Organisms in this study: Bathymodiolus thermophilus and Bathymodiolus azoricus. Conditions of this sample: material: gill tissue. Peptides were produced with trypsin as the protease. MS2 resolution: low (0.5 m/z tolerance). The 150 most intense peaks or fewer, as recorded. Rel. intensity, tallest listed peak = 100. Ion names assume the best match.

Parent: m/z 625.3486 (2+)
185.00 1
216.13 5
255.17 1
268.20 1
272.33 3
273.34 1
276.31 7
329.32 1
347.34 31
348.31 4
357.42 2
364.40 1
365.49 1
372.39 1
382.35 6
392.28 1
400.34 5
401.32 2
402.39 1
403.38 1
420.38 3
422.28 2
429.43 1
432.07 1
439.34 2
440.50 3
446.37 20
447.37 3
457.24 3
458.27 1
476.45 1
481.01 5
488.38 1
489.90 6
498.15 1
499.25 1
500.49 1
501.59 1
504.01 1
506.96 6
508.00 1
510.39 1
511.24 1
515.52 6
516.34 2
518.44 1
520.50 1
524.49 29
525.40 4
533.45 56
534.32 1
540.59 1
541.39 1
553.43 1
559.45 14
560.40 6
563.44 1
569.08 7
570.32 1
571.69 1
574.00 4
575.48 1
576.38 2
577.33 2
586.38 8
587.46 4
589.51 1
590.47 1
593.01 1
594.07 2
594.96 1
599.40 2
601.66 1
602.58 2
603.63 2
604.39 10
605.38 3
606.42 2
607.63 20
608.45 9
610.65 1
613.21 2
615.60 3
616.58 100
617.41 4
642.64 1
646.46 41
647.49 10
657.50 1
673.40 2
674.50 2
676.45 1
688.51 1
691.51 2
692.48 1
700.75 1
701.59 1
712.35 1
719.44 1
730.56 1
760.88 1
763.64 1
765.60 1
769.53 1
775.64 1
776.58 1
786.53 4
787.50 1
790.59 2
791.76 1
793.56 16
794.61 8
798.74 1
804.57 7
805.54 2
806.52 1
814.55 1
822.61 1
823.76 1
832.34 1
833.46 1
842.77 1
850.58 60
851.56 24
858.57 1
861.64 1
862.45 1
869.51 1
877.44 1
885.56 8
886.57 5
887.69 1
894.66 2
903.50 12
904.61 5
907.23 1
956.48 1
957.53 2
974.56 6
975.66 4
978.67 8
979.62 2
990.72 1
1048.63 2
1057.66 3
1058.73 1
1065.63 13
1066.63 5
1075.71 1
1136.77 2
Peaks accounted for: y2 (276.31), y3 (347.34), y4 (446.37), y5 (559.45), y6 (646.46), y7 (793.56), y8 (850.58), y9 (978.67), y9++ (489.90), y10 (1065.63), y10++ (533.45), y11++ (569.08), b3 (272.33), b4 (400.34), b5 (457.24), b6 (604.39), b8 (804.57), b9 (903.50), b10 (974.56), y10-NH3 (1048.63), y10-H2O++ (524.49), b4-H2O (382.35), b6-H2O (586.38), b7-H2O (673.40), b8-H2O (786.53), b9-H2O (885.56), b11-H2O (1057.66), prec-H2O++ (616.58), b4 M+1 (401.32), y4 M+1 (447.37), b5 M+1 (458.27), y5 M+1 (560.40), b6 M+1 (605.38), y6 M+1 (647.49), y7 M+1 (794.61), b8 M+1 (805.54), y8 M+1 (851.56), b9 M+1 (904.61), b10 M+1 (975.66), y9 M+1 (979.62), b11-H2O M+1 (1058.73), y10 M+1 (1066.63)
Likeliest peptide: LASQGFSLVATR
Probability correct: 99%
Not ruled out: none found
Monoisotopic mass: 1248.6826 Da; Intensity explained: 74%; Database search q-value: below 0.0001; Precursor neutral mass: 1248.683 Da